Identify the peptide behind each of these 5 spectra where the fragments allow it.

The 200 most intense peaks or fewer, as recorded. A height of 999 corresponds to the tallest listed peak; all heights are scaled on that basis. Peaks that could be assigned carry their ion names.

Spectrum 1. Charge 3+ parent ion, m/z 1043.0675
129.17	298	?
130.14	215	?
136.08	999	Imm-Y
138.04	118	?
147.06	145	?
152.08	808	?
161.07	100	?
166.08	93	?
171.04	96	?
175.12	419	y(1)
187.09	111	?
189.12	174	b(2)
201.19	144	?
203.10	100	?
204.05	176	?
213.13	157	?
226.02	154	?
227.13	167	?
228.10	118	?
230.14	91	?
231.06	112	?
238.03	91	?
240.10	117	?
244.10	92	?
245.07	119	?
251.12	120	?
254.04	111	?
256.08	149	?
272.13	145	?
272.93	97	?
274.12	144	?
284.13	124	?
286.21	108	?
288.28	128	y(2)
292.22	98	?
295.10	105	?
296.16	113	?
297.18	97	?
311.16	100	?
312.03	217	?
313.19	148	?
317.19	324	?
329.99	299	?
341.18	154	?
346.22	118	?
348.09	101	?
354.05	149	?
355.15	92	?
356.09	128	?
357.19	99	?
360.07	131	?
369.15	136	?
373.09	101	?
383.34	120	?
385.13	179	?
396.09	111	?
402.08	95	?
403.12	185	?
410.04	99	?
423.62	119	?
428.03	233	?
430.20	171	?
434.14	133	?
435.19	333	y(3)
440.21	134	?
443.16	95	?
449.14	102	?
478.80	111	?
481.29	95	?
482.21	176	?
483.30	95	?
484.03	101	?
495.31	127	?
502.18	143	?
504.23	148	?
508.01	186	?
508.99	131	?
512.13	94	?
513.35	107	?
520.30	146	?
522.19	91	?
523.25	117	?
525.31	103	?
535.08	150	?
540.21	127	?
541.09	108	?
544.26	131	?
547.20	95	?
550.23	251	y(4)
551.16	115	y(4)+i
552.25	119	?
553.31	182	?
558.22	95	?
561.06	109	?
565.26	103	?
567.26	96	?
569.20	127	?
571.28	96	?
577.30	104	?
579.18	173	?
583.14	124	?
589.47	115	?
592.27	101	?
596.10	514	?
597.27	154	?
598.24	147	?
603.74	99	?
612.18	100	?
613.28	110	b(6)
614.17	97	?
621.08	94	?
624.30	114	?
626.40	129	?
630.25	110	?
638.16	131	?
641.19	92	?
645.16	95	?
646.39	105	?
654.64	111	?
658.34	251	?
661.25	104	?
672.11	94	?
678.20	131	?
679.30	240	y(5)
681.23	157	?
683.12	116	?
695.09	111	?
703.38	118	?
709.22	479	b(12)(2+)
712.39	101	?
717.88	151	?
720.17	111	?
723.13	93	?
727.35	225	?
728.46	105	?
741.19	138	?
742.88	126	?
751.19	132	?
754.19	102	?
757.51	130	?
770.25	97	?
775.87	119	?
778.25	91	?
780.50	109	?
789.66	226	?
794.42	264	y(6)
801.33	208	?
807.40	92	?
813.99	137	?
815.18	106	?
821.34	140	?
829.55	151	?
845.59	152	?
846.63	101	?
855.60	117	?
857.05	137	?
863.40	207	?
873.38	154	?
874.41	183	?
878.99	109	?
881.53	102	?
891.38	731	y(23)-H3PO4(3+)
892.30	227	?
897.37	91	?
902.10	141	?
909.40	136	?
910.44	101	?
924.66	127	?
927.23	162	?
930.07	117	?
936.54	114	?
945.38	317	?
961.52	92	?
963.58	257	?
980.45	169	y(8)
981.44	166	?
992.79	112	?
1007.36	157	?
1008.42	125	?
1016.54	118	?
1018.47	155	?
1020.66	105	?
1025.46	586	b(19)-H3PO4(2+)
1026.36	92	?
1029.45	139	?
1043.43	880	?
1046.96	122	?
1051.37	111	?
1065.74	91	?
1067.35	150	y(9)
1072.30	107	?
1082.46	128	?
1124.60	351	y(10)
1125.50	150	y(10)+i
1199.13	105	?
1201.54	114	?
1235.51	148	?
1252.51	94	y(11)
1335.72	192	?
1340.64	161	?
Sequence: TSIGS(+79.97)SSS(+79.97)EEYKQEDSQGSGEDEDFIR 15%; else TSIGSSS(+79.97)S(+79.97)EEYKQEDSQGSGEDEDFIR 10%; else TSIGSS(+79.97)SS(+79.97)EEYKQEDSQGSGEDEDFIR 10%; else TSIGS(+79.97)SS(+79.97)SEEYKQEDSQGSGEDEDFIR 5%
Too few site-determining ions to place the modification firmly.
Precursor neutral mass: 3126.181 Da

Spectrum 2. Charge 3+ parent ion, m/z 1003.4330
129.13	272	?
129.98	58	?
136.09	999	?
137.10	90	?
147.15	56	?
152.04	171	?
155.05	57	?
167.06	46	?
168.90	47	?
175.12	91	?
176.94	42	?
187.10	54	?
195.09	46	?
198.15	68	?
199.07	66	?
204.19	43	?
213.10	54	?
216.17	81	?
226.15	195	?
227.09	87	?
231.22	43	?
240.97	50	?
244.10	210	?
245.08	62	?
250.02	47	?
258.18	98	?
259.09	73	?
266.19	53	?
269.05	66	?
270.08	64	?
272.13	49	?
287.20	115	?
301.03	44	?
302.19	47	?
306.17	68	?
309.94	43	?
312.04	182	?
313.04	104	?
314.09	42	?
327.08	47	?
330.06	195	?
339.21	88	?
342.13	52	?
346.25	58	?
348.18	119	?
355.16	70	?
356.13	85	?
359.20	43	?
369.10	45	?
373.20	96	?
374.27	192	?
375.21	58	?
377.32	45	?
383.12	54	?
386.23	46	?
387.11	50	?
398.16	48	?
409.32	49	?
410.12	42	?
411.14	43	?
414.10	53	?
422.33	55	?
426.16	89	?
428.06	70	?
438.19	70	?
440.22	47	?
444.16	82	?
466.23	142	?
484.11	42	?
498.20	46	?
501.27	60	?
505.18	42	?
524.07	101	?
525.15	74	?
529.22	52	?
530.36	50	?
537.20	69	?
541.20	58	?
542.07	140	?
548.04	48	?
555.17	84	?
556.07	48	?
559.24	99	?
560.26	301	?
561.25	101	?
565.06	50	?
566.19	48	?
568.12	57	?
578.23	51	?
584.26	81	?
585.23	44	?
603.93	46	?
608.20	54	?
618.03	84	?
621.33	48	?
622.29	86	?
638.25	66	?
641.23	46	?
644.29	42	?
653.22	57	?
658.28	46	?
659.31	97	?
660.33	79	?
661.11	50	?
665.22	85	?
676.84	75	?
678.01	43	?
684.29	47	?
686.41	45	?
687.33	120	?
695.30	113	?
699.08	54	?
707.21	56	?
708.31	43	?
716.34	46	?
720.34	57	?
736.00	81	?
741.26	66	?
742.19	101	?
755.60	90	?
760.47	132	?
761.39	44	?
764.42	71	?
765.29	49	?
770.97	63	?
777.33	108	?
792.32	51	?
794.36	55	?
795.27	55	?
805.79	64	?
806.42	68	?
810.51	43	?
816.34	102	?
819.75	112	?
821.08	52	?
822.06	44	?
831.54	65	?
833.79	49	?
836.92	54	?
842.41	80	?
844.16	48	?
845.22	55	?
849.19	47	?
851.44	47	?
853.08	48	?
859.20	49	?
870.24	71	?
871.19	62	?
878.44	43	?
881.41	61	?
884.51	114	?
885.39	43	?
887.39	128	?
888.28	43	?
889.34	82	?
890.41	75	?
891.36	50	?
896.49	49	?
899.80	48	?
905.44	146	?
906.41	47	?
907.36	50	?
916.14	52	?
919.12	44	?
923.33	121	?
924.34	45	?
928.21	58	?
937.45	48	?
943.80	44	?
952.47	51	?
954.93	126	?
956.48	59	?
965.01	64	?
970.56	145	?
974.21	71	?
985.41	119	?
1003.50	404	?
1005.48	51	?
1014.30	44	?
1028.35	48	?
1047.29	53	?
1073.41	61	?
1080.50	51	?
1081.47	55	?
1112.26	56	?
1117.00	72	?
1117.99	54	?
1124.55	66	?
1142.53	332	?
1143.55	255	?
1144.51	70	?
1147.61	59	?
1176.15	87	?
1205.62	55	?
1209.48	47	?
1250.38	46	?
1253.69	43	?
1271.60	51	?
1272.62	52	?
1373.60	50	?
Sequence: no peptide assigned
Precursor neutral mass: 3007.277 Da

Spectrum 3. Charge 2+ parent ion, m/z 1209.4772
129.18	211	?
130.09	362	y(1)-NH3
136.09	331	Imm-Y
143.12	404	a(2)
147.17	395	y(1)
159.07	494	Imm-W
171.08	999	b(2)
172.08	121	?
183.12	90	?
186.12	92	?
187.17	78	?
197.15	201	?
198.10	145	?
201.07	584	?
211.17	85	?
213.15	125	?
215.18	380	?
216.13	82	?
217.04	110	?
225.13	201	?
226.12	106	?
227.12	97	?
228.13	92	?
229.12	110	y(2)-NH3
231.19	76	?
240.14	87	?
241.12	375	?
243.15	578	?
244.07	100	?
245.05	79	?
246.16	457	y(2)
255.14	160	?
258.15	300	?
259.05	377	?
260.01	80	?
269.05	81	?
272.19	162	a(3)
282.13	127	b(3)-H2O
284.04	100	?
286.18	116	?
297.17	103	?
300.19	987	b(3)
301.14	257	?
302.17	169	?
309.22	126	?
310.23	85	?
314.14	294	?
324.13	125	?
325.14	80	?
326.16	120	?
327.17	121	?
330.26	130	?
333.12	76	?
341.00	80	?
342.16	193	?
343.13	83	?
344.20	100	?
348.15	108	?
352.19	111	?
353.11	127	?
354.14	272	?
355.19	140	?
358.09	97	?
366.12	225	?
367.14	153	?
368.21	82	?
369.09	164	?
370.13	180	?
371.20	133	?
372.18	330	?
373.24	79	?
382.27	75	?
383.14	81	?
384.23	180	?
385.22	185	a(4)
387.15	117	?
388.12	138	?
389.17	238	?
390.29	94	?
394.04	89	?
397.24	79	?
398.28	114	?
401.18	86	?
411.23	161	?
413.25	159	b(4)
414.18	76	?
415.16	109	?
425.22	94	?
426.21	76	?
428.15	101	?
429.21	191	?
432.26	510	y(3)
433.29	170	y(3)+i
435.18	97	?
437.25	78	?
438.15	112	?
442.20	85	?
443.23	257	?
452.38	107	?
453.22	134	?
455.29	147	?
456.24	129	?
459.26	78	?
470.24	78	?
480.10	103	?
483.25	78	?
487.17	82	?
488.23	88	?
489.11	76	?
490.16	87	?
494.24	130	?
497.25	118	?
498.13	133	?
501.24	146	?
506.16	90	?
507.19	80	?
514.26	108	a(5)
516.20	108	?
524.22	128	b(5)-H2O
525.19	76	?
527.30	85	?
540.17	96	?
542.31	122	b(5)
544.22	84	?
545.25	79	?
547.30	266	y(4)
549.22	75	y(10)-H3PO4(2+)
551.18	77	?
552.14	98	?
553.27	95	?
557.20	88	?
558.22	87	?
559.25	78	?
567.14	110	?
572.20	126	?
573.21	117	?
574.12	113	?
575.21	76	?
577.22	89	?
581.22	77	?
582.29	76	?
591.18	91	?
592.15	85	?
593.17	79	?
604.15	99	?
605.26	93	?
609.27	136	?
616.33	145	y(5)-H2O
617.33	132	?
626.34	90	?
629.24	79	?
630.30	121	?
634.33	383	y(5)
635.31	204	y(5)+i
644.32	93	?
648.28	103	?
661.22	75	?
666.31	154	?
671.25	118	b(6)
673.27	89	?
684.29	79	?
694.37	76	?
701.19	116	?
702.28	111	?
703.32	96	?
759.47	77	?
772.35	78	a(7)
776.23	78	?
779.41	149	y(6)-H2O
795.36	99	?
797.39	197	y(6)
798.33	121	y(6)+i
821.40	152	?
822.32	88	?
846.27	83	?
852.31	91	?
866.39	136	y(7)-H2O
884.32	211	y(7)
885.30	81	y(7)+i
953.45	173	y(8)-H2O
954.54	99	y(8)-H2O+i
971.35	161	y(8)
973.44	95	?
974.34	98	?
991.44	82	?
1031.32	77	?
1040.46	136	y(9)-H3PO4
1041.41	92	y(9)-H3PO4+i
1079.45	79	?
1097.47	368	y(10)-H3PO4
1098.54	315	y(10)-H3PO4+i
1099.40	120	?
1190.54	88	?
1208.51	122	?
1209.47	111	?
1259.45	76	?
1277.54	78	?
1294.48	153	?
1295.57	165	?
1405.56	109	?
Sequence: VAELEEEQS(+79.97)QGS(+79.97)SSYSDWVK 70%; else VAELEEEQS(+79.97)QGSS(+79.97)SYSDWVK 25%; else VAELEEEQS(+79.97)QGSSS(+79.97)YSDWVK 5%
Too few site-determining ions to place the modification firmly.
Taxon: Mus musculus
Precursor neutral mass: 2416.940 Da

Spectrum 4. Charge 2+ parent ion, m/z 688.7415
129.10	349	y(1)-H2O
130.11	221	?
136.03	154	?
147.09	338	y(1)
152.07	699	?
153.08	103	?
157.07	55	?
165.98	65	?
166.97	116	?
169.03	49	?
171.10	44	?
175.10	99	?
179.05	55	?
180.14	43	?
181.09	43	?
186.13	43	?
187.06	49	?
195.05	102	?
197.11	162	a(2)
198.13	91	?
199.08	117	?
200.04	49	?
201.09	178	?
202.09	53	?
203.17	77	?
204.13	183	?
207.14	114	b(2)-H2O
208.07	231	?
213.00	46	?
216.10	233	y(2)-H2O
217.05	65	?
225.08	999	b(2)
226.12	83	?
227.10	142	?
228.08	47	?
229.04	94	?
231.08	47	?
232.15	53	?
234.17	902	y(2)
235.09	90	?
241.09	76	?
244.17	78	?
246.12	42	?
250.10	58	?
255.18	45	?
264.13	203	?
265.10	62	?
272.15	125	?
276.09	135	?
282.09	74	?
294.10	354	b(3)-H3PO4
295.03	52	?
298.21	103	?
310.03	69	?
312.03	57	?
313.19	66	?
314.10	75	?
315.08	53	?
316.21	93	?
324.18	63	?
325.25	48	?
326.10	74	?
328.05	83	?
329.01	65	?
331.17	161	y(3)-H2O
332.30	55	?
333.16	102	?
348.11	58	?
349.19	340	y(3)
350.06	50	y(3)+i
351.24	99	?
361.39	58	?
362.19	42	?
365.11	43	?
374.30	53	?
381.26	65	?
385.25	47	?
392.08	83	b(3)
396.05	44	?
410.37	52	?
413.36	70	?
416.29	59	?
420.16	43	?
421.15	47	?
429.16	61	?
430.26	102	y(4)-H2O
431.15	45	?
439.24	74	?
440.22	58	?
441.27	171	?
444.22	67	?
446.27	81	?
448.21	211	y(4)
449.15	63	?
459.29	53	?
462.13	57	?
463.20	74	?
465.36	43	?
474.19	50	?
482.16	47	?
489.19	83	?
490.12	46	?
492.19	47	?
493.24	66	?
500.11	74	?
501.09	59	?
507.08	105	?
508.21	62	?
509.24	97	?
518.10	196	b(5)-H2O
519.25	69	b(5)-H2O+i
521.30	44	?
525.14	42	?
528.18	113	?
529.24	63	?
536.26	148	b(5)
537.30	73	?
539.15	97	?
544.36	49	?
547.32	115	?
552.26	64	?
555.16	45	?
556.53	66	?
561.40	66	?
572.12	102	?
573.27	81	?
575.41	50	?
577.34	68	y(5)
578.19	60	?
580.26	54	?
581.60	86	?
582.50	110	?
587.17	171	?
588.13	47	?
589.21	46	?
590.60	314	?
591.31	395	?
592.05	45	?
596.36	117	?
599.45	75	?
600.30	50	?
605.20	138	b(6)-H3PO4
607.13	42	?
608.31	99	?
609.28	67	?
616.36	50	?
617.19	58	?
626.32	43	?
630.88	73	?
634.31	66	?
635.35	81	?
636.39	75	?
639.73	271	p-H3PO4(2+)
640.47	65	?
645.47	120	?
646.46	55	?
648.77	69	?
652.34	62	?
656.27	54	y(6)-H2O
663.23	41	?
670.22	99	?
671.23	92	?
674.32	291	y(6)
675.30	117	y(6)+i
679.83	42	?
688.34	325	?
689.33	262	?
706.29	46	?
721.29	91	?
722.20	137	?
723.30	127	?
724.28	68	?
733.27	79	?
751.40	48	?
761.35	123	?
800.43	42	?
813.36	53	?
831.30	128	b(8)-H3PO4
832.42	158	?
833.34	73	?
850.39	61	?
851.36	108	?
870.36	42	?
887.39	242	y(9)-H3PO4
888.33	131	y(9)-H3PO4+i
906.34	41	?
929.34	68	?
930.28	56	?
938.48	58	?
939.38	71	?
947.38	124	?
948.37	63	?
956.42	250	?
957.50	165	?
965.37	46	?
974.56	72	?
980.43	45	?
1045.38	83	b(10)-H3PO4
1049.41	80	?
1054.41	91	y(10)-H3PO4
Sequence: SHS(+79.97)GSS(+79.97)PEVDSK 55%; else SHS(+79.97)GS(+79.97)SPEVDSK 40%
Too few site-determining ions to place the modification firmly.
Taxon: Mus musculus
Precursor neutral mass: 1375.468 Da

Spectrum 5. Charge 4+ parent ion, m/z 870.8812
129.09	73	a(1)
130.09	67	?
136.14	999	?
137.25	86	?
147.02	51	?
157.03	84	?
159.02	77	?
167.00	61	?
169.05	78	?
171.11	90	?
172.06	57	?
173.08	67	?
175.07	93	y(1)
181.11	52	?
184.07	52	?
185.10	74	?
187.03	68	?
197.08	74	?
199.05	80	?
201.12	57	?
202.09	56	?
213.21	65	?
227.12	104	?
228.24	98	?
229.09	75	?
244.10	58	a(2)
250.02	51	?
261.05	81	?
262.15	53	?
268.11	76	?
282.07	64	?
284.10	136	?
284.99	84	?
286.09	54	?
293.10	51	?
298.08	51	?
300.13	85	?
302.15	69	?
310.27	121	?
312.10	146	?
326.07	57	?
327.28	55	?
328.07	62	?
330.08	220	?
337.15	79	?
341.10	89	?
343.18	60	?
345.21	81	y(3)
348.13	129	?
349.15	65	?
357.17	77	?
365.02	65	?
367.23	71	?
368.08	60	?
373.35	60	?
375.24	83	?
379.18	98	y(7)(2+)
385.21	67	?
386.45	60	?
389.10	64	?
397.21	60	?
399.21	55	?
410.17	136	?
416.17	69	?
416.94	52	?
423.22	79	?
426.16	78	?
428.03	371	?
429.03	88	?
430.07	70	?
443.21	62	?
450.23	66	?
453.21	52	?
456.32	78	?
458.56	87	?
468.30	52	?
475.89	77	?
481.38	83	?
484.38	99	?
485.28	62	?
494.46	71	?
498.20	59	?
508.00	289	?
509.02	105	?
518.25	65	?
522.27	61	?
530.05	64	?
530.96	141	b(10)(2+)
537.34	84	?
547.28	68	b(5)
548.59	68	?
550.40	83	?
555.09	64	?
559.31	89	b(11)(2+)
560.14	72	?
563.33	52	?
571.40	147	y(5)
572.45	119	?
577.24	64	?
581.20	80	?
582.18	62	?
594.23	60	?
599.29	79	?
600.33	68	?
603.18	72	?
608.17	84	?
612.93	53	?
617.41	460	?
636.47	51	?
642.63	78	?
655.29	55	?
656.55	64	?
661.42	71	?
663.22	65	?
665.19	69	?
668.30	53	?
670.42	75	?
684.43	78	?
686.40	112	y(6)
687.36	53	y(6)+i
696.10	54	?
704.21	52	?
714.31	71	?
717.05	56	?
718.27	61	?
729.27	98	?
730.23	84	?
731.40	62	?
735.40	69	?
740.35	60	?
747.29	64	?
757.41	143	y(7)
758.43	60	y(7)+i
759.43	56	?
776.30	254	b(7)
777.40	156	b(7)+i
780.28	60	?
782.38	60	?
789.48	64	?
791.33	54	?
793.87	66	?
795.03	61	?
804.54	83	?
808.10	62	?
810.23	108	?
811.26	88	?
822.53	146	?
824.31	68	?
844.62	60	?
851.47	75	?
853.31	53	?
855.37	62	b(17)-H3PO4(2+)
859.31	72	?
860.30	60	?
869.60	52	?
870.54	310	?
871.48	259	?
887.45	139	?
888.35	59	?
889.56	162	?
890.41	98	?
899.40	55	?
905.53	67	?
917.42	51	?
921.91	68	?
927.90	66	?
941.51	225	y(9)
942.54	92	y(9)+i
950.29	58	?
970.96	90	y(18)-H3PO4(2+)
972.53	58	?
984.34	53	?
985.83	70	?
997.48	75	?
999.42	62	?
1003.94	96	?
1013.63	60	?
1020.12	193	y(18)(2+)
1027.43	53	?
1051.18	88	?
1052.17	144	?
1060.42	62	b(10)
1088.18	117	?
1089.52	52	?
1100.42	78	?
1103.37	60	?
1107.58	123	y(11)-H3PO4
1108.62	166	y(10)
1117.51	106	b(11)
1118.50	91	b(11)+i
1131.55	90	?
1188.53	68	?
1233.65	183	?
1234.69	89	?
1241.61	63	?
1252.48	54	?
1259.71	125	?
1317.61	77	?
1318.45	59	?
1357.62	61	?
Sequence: RDTSSNDINGGVEPT(+79.97)PSTVST(+79.97)PS(+79.97)PSADLLGLR 20%; else RDTSSNDINGGVEPTPSTVS(+79.97)T(+79.97)PS(+79.97)PSADLLGLR 20%; else RDTSSNDINGGVEPT(+79.97)PSTVS(+79.97)TPS(+79.97)PSADLLGLR 10%; else RDTSSNDINGGVEPTPS(+79.97)TVST(+79.97)PS(+79.97)PSADLLGLR 10%
Too few site-determining ions to place the modification firmly.
Precursor neutral mass: 3479.496 Da

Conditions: The sample was obtained from Mus musculus. Data acquired on Orbitrap Fusion Lumos. Low-resolution MS/MS; allow 0.5 m/z on fragment masses.